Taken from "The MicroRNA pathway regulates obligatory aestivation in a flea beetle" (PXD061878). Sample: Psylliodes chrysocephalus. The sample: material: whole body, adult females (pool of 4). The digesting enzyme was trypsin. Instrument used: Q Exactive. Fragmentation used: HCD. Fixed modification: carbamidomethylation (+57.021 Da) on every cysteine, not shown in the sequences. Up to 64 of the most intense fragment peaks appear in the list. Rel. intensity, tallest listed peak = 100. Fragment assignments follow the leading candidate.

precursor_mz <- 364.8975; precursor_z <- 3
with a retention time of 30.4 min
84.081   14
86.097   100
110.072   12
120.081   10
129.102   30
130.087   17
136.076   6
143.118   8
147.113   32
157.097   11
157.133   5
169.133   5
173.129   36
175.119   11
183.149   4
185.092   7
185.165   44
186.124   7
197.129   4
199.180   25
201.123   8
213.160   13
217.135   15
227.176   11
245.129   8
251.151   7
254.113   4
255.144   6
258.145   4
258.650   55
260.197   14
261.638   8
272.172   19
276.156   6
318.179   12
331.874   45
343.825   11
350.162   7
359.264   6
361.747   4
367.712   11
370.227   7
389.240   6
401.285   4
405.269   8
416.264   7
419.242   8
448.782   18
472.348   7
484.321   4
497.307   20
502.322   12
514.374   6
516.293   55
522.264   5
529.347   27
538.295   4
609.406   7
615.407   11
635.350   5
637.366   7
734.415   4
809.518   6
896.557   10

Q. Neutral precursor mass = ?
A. It comes to 1091.671 Da, via (m/z − 1.00728) × 3.

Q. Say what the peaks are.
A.
y(1) 147.113
y(2) 260.197
y(3) 359.264
y(4) 472.348
y(5) 609.406
y(6)(2+) 361.747
y(7) 809.518
y(7)(2+) 405.269
y(8) 896.557
y(8)(2+) 448.782
y(9)(2+) 497.307
y(9)(3+) 331.874
b(2) 197.129
b(7) 734.415
b(7)(2+) 367.712
y(1)-H2O 129.102
y(1)-NH3 130.087
a(2) 169.133
int(PSSLH) 522.264
int(PSSLHL) 635.350
imm(K-NH3) 84.081
imm(L/I) 86.097
imm(H) 110.072

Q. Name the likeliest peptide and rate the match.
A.
* VPSSLHLVLK	99%